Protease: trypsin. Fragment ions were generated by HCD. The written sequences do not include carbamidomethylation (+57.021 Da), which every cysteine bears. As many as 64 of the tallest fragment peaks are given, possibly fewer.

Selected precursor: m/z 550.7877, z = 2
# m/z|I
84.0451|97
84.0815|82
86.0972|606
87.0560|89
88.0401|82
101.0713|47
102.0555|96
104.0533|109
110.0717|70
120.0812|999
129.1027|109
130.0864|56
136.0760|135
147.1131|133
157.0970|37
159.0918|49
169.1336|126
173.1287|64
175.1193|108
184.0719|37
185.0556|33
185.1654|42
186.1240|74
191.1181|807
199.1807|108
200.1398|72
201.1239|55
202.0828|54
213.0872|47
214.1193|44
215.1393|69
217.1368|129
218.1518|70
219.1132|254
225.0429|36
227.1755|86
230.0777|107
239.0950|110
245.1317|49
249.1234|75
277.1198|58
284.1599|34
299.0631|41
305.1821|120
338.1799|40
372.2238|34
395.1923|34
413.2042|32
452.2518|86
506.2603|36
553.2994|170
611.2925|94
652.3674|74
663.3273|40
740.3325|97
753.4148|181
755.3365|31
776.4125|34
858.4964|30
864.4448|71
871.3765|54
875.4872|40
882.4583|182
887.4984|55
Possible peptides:
1. AFETVTFSAK [99%]
Modified residues: none
Error: +5.3 ppm
Matched intensity: 55%
Backbone bonds with an ion: 8 of 9
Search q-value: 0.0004
Observed mass: 1099.561 Da
Order not fixed by the main ion series: A1-F2
Identified fragments:
| m/z | ion |
|---|---|
| 120.0812 | imm. F |
| 191.1181 | a2 |
| 219.1132 | b2 |
| 882.4583 | y8 |
| 753.4148 | y7 |
| 553.2994 | y5 |
| 147.1131 | y1 |
| 305.1821 | y3 |
| 129.1027 | y1-18 |
| 84.0451 | imm. E-18 |
| 102.0555 | imm. E |
| 452.2518 | y4 |
| 84.0815 | imm. K-17 |
| 249.1234 | internal-TF |
| 652.3674 | y6 |
| 200.1398 | y2-18 |
| 864.4448 | y8-18 |
| 218.1518 | y2 |
| 277.1198 | internal-FE |
| 130.0864 | y1-17 |
| 201.1239 | y2-17 |
| 506.2603 | y9-18^2 |